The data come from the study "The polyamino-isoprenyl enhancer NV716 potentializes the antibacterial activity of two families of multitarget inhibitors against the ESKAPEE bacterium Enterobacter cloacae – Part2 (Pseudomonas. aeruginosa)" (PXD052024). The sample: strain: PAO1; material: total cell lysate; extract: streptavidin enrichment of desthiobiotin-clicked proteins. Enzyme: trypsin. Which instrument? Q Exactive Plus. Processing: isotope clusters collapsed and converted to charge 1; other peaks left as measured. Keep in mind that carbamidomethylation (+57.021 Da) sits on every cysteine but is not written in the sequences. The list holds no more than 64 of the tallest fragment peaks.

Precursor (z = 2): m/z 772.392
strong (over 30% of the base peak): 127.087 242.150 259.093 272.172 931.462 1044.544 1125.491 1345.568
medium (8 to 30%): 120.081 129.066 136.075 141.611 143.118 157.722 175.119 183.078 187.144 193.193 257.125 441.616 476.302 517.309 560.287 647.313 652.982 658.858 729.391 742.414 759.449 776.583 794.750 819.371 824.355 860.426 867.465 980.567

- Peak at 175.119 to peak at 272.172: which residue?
  The gap equals 97.053 and corresponds to proline (P), which has a residue mass of 97.053.

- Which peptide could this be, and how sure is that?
  EELQLANVM(ox)EVPR
Probability: 99%
Other candidates: none

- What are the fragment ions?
  m/z 175.119: y1
m/z 272.172: y2
m/z 647.313: y5
m/z 860.426: y7
m/z 931.462: y8
m/z 1044.544: y9
m/z 259.093: b2
m/z 867.465: y8-CH4SO

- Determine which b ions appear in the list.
  b2.